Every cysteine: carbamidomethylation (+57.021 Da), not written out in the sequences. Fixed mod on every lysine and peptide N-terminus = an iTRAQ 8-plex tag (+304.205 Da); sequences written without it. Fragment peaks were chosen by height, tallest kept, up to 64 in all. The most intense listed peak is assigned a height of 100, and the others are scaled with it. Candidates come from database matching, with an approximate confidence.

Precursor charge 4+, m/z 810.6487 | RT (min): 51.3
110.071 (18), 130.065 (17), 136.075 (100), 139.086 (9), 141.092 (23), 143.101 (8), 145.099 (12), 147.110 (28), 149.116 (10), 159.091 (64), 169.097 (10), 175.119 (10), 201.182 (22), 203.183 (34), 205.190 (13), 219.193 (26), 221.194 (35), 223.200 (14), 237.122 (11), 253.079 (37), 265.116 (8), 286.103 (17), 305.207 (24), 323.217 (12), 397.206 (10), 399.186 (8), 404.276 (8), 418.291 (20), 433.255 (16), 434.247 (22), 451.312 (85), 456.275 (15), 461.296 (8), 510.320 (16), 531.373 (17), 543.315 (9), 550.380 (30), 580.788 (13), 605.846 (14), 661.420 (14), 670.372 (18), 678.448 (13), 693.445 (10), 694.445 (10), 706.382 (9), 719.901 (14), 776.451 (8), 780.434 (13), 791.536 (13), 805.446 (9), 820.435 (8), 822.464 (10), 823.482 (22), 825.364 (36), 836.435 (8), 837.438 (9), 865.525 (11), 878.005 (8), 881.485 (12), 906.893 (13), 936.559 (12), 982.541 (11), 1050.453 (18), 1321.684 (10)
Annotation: 451.312 = y1 +K, 550.380 = y2 +V, 678.448 = y3 +Q, 791.536 = y4 +L, 543.315 = b2 +TH, 706.382 = b3 +Y, 820.435 = b5 +GG, 580.788 = b8++ +PWG, 825.364 = b12++, 906.893 = b13++ +Y, 1050.453 = b16++ +ATD, 661.420 = y3-NH3, 670.372 = y8-NH3++, 110.071 = H immonium, 136.075 = Y immonium, 159.091 = W immonium
Potential peptides:
1. THYGGPWGMNEDYATDYWLQVK [99%]
Mods: only the fixed ones
Elemental formula: C135[13C]14H211N35[15N]2O42S
Share of listed intensity explained: 39%
Bonds covered: 11 of 21
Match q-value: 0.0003
Measured neutral mass: 3238.566 Da
Residues whose order the peaks leave open: T1-H2, P6-G8, M9-D12, A14-D16, Y17-W18

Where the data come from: Source species: Penaeus vannamei. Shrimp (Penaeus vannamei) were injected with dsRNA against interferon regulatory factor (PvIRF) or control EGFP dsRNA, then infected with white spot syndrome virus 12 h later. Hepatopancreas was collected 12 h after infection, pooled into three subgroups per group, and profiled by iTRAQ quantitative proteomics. The sample: material: hepatopancreas; treatment: white spot syndrome virus infection; time: 12 h post infection. The sample was digested using trypsin. The peptides were measured on Q Exactive HF.